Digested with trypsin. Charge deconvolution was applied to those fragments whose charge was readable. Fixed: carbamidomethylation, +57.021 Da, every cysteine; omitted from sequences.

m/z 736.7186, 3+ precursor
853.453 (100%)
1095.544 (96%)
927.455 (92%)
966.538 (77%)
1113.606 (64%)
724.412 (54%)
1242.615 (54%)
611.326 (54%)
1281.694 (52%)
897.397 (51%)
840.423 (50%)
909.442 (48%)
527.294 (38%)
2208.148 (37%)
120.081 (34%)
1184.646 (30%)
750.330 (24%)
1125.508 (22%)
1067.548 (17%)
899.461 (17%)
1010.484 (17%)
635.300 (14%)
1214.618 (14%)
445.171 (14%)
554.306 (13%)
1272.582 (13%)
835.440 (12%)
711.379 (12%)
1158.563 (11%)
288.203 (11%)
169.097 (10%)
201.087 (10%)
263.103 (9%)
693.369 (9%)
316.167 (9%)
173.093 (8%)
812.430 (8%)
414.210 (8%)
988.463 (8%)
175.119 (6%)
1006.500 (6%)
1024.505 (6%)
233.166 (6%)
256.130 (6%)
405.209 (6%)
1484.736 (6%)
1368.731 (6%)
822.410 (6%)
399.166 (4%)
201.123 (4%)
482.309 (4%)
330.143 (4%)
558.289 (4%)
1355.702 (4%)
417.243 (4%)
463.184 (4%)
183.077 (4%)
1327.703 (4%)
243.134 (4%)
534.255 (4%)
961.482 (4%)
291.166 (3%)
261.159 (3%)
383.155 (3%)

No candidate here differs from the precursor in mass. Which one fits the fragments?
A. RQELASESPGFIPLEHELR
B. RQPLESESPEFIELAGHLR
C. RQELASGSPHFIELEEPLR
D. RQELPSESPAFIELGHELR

D, i.e. RQELPSESPAFIELGHELR. Number of matched b and y ions: 6 for A, 9 for B, 4 for C and 22 for D.

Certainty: 0.99
Explained peaks: 853.453: y7, 1095.544: b10, 927.455: b8, 966.538: y8, 1113.606: y9, 724.412: y6, 1242.615: b11, 611.326: y5, 1281.694: y11, 840.423: b7, 909.442: b8-H2O, 527.294: b4, 2208.148: parent, 120.081: immonium F, 1184.646: y10, 1067.548: a10, 899.461: a8, 1214.618: a11, 554.306: y4, 835.440: y7-H2O, 711.379: b6, 288.203: y2, 169.097: int. PA, 693.369: b6-H2O, 316.167: int. PAF, 812.430: a7, 414.210: b3, 175.119: y1, 1006.500: b9-H2O, 1024.505: b9, 233.166: int. FI-CO, 256.130: int. SPA, 1484.736: b13, 1368.731: y12, 822.410: b7-H2O, 558.289: int. PAFIE, 1355.702: b12, 417.243: y3, 1327.703: a12, 243.134: int. EL, 261.159: int. FI